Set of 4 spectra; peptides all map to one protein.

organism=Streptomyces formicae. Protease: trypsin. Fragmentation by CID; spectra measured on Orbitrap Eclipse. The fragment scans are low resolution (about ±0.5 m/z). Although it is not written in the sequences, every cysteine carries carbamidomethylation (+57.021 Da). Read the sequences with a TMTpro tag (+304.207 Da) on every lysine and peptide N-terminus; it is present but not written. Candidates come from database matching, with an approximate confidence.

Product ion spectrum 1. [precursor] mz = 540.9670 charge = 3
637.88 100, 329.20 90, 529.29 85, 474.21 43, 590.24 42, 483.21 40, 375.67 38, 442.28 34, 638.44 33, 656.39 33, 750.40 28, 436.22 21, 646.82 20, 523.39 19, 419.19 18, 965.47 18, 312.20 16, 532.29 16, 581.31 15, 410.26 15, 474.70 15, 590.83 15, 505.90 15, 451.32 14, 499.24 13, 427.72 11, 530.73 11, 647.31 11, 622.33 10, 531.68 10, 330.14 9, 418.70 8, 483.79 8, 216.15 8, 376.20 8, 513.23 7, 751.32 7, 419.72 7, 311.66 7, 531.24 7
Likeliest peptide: MWQSQLTIPGR (confidence 99%)
Fragment annotation:
311.66 → b2 2+
312.20 → y3-NH3
329.20 → y3
375.67 → b3 2+
419.19 → b4 2+
427.72 → y8-NH3 2+ or y8-H2O 2+
436.22 → b1 or y8 2+
442.28 → y4
474.21 → b5-H2O 2+
483.21 → b5 2+
530.73 → b6-H2O 2+
581.31 → b7-H2O 2+
590.24 → b7 2+
622.33 → b2
637.88 → b8-H2O 2+
646.82 → b8 2+
656.39 → y6
750.40 → b3
751.32 → b3 M+1
965.47 → b5

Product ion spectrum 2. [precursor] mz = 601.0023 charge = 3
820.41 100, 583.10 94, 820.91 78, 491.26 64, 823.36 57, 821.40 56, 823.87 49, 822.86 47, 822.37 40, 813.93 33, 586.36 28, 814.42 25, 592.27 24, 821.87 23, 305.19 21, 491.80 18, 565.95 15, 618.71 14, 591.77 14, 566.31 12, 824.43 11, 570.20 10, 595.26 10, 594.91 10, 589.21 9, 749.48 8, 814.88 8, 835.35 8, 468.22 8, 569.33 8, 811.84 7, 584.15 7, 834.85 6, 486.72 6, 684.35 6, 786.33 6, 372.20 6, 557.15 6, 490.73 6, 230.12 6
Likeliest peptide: EKDGTTGTVER (confidence 99%)
Fragment annotation:
468.22 → y9 2+
491.26 → b3 2+
570.20 → b5 2+
595.26 → prec-H2O 3+
684.35 → y10 2+
749.48 → b9 2+
813.93 → b10 2+
820.41 → y8

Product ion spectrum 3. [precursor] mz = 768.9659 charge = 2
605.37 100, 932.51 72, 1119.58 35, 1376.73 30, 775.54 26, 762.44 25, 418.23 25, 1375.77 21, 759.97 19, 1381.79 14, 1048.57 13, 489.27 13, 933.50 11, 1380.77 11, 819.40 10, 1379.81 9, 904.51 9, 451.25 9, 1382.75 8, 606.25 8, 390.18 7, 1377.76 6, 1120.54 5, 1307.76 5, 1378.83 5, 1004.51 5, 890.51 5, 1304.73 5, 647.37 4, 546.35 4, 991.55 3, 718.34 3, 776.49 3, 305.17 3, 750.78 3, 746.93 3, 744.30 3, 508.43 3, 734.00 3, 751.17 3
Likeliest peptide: IAGTDGLPGK (confidence 99%)
Fragment annotation:
390.18 → a1
418.23 → b1
451.25 → y1
489.27 → b2
508.43 → y2
546.35 → b3
605.37 → y3
606.25 → y3 M+1
647.37 → b4
718.34 → y4
744.30 → b5-H2O
759.97 → prec-H2O 2+
762.44 → b5
775.54 → y5
776.49 → y5 M+1
819.40 → b6
890.51 → y6
904.51 → a7
932.51 → b7
933.50 → b7 M+1
991.55 → y7
1048.57 → y8
1119.58 → y9
1120.54 → y9 M+1

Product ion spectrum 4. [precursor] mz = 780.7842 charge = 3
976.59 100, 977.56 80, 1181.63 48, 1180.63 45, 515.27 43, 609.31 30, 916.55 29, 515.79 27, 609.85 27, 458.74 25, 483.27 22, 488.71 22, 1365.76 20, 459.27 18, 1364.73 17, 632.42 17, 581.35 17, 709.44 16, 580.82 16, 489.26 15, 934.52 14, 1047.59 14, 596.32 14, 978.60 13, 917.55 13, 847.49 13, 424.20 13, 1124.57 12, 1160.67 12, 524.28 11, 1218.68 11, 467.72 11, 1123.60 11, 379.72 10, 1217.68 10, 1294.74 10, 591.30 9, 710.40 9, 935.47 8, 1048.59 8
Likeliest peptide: LDVSGASLLGFPAVLIGHNR (confidence 99%)
Fragment annotation:
424.20 → b6 2+
467.72 → b7 2+
483.27 → y4
488.71 → y9 2+
515.27 → b2-H2O
524.28 → b8 2+
580.82 → b9 2+
591.30 → y11 2+
596.32 → y5
609.31 → b10 2+
632.42 → b3
709.44 → y6
710.40 → y6 M+1
847.49 → b6
916.55 → b7-H2O
917.55 → b7-H2O M+1
934.52 → b7
935.47 → b7 M+1
976.59 → y9
977.56 → y9 M+1
1047.59 → b8
1048.59 → b8 M+1
1123.60 → y10
1160.67 → b9
1180.63 → y11
1217.68 → b10
1364.73 → b11

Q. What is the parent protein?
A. Peptidase S45, penicillin amidase (KY5_0653c, A0A291Q1Q8).

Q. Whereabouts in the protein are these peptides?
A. MWQSQLTIPGR (278-288), LDVSGASLLGFPAVLIGHNR (289-308), EKDGTTGTVER (357-367), IAGTDGLPGK (563-572).

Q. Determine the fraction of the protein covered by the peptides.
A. A total of 52 of 816 residues (6%).